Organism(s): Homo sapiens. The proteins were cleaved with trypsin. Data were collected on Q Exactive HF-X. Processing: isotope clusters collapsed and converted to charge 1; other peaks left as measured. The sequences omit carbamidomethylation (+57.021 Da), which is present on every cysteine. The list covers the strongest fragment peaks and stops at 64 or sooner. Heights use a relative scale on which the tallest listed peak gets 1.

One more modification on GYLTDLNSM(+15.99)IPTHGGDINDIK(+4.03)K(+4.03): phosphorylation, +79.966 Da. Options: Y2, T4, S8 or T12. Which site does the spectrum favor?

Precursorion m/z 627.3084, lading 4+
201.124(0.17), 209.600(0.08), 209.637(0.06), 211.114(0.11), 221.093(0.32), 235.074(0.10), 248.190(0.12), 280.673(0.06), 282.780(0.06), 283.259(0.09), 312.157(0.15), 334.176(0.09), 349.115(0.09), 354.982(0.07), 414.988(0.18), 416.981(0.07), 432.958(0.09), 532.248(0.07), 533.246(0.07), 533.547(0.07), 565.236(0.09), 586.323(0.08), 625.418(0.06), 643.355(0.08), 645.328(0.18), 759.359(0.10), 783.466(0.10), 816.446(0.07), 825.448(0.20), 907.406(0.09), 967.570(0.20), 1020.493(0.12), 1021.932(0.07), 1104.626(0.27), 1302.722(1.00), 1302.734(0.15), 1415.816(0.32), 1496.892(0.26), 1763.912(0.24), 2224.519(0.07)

The peptide is GYLT(+79.97)DLNSM(+15.99)IPTHGGDINDIK(+4.03)K(+4.03), with the modification on T4. Modification at T4 explains b2 at 221.093 and b3 at 334.176; modification at Y2 does not. Placement on T4 fits y15++ at 825.448 and y16 at 1763.912; placement on S8 does not. T4 accounts for y12 at 1302.722, y13 at 1415.816 and y16 at 1763.912, which T12 cannot do.

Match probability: 95%
Peak labels:
y12: 1302.722
y13: 1415.816
b2: 221.093
y10: 1104.626
y16: 1763.912
y15++: 825.448
y9: 967.570
b6-H3PO4: 645.328
SM(+15.99) internal: 235.074
b7-H3PO4: 759.359
PTHGGD internal: 565.236
y2: 283.259
b3: 334.176
y12-NH3++: 643.355
y15-H2O++: 816.446
b5-H3PO4: 532.248
y5: 625.418